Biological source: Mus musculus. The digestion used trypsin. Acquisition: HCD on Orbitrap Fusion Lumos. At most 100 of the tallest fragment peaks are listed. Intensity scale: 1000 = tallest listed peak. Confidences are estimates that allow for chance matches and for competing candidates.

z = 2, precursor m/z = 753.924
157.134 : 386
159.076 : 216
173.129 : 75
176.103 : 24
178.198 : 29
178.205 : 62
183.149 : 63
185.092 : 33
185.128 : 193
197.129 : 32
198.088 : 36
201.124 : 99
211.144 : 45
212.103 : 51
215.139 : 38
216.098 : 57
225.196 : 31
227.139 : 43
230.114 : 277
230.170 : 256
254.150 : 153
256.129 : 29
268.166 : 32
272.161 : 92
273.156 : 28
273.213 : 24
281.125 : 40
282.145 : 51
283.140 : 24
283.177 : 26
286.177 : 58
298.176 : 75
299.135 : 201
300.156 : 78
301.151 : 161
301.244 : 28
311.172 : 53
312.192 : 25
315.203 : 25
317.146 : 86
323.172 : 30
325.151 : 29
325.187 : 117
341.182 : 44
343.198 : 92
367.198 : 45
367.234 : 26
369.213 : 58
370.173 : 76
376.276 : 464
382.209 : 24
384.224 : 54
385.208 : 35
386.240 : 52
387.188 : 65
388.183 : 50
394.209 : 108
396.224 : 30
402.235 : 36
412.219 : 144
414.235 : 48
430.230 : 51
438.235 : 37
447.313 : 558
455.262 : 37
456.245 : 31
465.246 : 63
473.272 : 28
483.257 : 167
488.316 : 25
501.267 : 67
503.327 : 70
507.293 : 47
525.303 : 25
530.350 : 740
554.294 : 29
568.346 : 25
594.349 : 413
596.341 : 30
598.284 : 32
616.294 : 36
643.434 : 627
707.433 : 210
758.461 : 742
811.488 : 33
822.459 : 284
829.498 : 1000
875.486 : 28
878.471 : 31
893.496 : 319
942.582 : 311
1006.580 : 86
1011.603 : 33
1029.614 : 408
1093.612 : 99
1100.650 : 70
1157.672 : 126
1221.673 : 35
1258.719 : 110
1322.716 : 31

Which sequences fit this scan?
AITGASLADIM[Oxidation]AK[TMT6plex], 99%

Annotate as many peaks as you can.
- 157.134: a2
- 185.128: b2
- 198.088: int. GAS-H2O
- 212.103: int. TGA-H2O
- 216.098: int. GAS
- 230.114: int. TGA
- 230.170: intact tag
- 254.150: int. ITG-H2O
- 268.166: b3-H2O
- 272.161: int. ITG
- 286.177: b3
- 300.156: int. LAD
- 315.203: a4
- 317.146: int. TGAS
- 325.187: b4-H2O
- 343.198: b4
- 376.276: y1
- 386.240: a5
- 387.188: int. SLAD
- 396.224: b5-H2O
- 414.235: b5
- 447.313: y2
- 473.272: a6
- 483.257: b6-H2O
- 501.267: b6
- 530.350: y3-CH4SO
- 594.349: y3
- 596.341: b7-H2O
- 643.434: y4-CH4SO
- 707.433: y4
- 758.461: y5-CH4SO
- 822.459: y5
- 829.498: y6-CH4SO
- 875.486: y6-H2O
- 893.496: y6
- 942.582: y7-CH4SO
- 1006.580: y7
- 1029.614: y8-CH4SO
- 1093.612: y8
- 1100.650: y9-CH4SO
- 1157.672: y10-CH4SO
- 1221.673: y10
- 1258.719: y11-CH4SO
- 1322.716: y11